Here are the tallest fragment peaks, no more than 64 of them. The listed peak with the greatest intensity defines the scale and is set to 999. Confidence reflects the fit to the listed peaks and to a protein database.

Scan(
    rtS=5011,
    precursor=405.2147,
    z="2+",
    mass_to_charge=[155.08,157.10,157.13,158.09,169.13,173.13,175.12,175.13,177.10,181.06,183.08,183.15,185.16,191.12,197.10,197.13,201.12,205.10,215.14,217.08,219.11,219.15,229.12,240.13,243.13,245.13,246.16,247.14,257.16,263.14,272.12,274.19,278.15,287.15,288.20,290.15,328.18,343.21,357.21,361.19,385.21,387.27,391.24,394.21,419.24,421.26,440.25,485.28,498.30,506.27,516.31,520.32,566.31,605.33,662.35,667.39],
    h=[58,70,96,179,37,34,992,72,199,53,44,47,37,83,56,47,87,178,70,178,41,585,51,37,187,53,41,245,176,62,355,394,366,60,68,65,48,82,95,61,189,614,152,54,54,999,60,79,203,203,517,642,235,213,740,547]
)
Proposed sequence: FGVDLMK (99%)
Modified residues: none
Formula: C37H60N8O10S
Precursor error: -0.6 ppm
Intensity explained: 18%
Protein's organism: Ruegeria pomeroyi
Order not shown by the fragments: M6-K7
Assignments: a2+ at 177.10 | b2+ at 205.10 | y2+ at 278.15 | y3+ at 391.24 | y4+ at 506.27 | y5+ at 605.33 | y6+ at 662.35
Likely co-fragmented peptide: AAFVFVR [z=2] - y1+ at 175.12 | y2+ at 274.19 | b3+ at 290.15 | y3+ at 421.26 | y4+ at 520.32 | y5+ at 667.39

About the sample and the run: The study covers Alteromonas macleodii and Ruegeria pomeroyi DSS-3. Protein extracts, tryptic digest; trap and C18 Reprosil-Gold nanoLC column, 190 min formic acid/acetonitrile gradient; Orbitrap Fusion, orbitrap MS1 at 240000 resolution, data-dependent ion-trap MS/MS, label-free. Conditions of this sample: strain: DSS-3; material: cells; medium: acetate. Enzyme: trypsin. Which instrument? Orbitrap Fusion.